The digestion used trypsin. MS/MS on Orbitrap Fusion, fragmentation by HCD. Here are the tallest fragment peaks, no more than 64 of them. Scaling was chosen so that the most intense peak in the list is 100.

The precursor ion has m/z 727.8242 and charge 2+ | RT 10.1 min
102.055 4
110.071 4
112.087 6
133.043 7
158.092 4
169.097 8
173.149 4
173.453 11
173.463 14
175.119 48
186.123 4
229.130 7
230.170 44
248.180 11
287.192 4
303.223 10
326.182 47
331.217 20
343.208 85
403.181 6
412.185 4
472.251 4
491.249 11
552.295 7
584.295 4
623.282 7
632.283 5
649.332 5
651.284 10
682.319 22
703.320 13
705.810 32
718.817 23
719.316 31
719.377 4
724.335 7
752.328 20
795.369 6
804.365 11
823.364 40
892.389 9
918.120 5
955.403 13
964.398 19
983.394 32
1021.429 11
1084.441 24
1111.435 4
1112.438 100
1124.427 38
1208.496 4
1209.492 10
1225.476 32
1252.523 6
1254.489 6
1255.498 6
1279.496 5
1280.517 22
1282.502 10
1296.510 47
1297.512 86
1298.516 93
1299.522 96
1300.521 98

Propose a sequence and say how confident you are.
[TMT6plex]-TC[Carbamidomethyl]C[Carbamidomethyl]TAC[Carbamidomethyl]EPAR
Confidence: 99%

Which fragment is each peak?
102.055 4 immonium E
110.071 4 ?
112.087 6 immonium R-NH3
133.043 7 immonium C(cam)
158.092 4 y1-NH3
169.097 8 internal PA
173.149 4 ?
173.453 11 ?
173.463 14 ?
175.119 48 y1
186.123 4 ?
229.130 7 y2-NH3
230.170 44 whole tag
248.180 11 ?
287.192 4 ?
303.223 10 a1
326.182 47 y3-NH3
331.217 20 b1
343.208 85 y3
403.181 6 ?
412.185 4 ?
472.251 4 y4
491.249 11 b2
552.295 7 ?
584.295 4 ?
623.282 7 a3
632.283 5 y5
649.332 5 ?
651.284 10 b3
682.319 22 ?
703.320 13 y6
705.810 32 ?
718.817 23 precursor-H2O^2+
719.316 31 precursor-NH3^2+
719.377 4 ?
724.335 7 a4
752.328 20 b4
795.369 6 a5
804.365 11 y7
823.364 40 b5
892.389 9 ?
918.120 5 ?
955.403 13 a6
964.398 19 y8
983.394 32 b6
1021.429 11 ?
1084.441 24 a7
1111.435 4 ?
1112.438 100 b7
1124.427 38 y9
1208.496 4 ?
1209.492 10 b8
1225.476 32 ?
1252.523 6 ?
1254.489 6 ?
1255.498 6 ?
1279.496 5 ?
1280.517 22 b9
1282.502 10 ?
1296.510 47 ?
1297.512 86 ?
1298.516 93 ?
1299.522 96 ?
1300.521 98 ?

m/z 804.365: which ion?
The peak at m/z 804.365 is assigned to y7, which represents the last 7 residues (TACEPAR), charge 1+.

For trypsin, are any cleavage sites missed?
None present.